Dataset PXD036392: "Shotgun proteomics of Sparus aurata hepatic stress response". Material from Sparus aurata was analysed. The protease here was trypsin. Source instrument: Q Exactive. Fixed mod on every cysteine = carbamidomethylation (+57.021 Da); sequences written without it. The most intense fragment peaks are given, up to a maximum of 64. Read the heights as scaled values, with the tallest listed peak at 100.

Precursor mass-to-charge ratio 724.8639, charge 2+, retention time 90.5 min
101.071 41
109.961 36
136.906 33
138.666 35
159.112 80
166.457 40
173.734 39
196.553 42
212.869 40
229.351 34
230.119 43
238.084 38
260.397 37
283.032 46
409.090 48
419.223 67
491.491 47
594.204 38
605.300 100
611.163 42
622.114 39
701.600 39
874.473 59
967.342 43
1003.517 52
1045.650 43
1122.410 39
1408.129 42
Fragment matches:
y4+: 419.223
y5+: 605.300
y8+: 874.473
y9+: 1003.517
a2+: 159.112
imm. Q: 101.071
Best match: SVQMEGLVWGQSK
Estimated probability: 0.90
Modifications: none
Formula: C63H101N17O20S
Calculated monoisotopic mass: 1447.7129 Da
Precursor error: +0.2 ppm
Intensity explained: 31%
Backbone bonds with an ion: 4 of 12
Source protein: Elongation factor 1-beta (EEF1B2, A0A671YXD7)